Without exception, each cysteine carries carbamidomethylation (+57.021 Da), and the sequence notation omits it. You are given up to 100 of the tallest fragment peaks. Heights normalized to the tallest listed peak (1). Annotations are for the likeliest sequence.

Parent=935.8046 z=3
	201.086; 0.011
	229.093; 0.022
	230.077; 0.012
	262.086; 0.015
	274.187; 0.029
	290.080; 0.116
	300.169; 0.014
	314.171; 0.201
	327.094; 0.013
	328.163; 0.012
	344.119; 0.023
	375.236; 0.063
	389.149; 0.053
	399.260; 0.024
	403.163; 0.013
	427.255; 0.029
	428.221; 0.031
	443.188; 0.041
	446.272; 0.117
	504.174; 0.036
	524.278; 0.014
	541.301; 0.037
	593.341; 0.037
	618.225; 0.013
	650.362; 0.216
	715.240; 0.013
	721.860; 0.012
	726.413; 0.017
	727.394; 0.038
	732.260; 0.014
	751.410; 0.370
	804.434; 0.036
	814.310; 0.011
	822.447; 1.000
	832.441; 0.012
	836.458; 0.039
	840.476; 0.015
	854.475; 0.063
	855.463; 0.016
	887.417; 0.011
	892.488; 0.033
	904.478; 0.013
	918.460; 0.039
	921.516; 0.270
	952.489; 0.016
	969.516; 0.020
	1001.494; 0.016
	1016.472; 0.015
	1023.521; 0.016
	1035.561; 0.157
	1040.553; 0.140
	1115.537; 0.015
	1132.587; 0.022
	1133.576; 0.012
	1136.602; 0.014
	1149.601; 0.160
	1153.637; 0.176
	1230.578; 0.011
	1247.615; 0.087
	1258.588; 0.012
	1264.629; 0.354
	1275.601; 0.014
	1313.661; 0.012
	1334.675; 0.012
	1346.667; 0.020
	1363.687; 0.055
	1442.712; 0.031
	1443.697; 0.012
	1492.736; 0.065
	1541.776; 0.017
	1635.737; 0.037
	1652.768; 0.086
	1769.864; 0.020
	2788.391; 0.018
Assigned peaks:
- 274.187: y2 +VR
- 375.236: y3 +T
- 446.272: y4 +A
- 593.341: y5 +F
- 650.362: y6 +G
- 751.410: y7 +T
- 822.447: y8 +A
- 921.516: y9 +V
- 1035.561: y10 +N
- 1149.601: y11 +N
- 1264.629: y12 +D
- 1363.687: y13 +V
- 1492.736: y14 +E
- 1652.768: y15 +C
- 1346.667: y24++
- 314.171: b3 +LAE
- 427.255: b4 +L
- 541.301: b5 +N
- 726.413: b7 +GK
- 854.475: b8 +Q
- 1040.553: b9 +W
- 1153.637: b10 +I
- 1313.661: b11 +C
- 1442.712: b12 +E
- 721.860: b12++
- 1541.776: b13 +V
- 804.434: y8-H2O
- 1635.737: y15-NH3
- 836.458: b8-H2O
- 1023.521: b9-NH3
- 1136.602: b10-NH3
- 399.260: a4
- 201.086: AE internal
- 229.093: NN internal
- 230.077: DN internal
- 262.086: CE-CO internal
- 290.080: CE internal
- 300.169: WI internal
- 328.163: NNV internal
- 344.119: DNN internal
- 389.149: CEV internal
- 403.163: ICE internal
- 443.188: VDNN internal
- 504.174: CEVD internal
Peptide call: LAELNGKQWICEVDNNVATGFATVR [99%]
Modified residues: only the fixed ones; Theoretical neutral mass: 2804.3916 Da; Share of listed intensity explained: 88%; Backbone bonds with an ion: 21 of 24; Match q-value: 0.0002; Species: Nitrososphaera viennensis; Measured neutral mass: 2804.392 Da; Stretches of unproven order: A2-E3, G6-K7, V24-R25

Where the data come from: Sample: Nitrososphaera viennensis EN76. The sample: strain: EN76; material: cells; treatment: copper limitation (TETA chelator); time: 13 days; extract: TRIzol protein extract. The protease here was trypsin. The instrument was Q Exactive Plus. Where isotope peaks gave a fragment's charge, it was converted to its singly charged m/z.